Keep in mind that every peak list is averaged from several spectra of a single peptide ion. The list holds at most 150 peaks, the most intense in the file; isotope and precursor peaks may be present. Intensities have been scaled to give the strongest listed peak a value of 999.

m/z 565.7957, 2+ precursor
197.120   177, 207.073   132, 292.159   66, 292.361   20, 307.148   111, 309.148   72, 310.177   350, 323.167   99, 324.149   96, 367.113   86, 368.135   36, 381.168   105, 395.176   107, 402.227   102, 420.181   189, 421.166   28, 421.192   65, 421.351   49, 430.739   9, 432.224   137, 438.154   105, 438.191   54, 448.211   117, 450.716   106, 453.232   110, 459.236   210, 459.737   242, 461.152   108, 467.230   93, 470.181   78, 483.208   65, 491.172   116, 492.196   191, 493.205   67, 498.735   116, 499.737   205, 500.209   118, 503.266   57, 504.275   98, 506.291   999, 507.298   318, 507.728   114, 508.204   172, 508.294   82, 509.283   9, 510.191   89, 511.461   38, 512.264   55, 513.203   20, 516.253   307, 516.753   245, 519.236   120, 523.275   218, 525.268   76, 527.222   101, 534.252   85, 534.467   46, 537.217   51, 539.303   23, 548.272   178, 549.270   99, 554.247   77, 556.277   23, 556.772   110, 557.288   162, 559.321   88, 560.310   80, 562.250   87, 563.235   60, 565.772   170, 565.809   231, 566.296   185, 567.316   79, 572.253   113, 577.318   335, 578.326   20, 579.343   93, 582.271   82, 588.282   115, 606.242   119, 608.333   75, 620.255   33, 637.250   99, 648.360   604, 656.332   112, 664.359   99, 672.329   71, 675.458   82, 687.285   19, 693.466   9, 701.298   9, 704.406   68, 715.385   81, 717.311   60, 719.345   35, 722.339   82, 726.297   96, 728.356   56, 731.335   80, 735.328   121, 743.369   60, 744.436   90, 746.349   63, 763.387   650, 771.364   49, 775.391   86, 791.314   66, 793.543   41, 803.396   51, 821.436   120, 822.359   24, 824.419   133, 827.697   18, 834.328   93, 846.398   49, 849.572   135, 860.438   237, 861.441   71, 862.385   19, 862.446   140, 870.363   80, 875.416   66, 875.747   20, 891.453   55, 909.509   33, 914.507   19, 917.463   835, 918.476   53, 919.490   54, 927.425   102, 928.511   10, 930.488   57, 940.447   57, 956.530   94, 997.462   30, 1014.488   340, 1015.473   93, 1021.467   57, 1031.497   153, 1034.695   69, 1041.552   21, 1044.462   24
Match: VNGPDAAPVYK (confidence 0.99)
Mods: none
Chemical formula: C51H79N13O16
Monoisotopic mass: 1129.5768 Da
Share of listed intensity explained: 43%
Bond coverage: 9 of 10
Order taken from the database: Y10-K11
Annotation: 292.159: y2-H2O+ | 310.177: y2+ | 450.716: y9-NH3++ | 459.236: y9++ | 459.737: y9++ 13C | 483.208: b5+ | 506.291: y4+ | 507.298: y4+ 13C | 507.728: y10-NH3++ | 508.294: y4+ 13C2 | 516.253: y10++ | 516.753: y10++ 13C | 537.217: b6-NH3+ | 554.247: b6+ | 556.772: precursor-H2O++ | 560.310: y5-NH3+ | 577.318: y5+ | 578.326: y5+ 13C | 648.360: y6+ | 722.339: b8+ | 746.349: y7-NH3+ | 763.387: y7+ | 803.396: b9-H2O+ | 860.438: y8+ | 861.441: y8+ 13C | 917.463: y9+ | 918.476: y9+ 13C | 919.490: y9+ 13C2 | 1014.488: y10-NH3+ | 1031.497: y10+

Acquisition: Sampled organism(s): Zea mays. Acquired with CID fragmentation.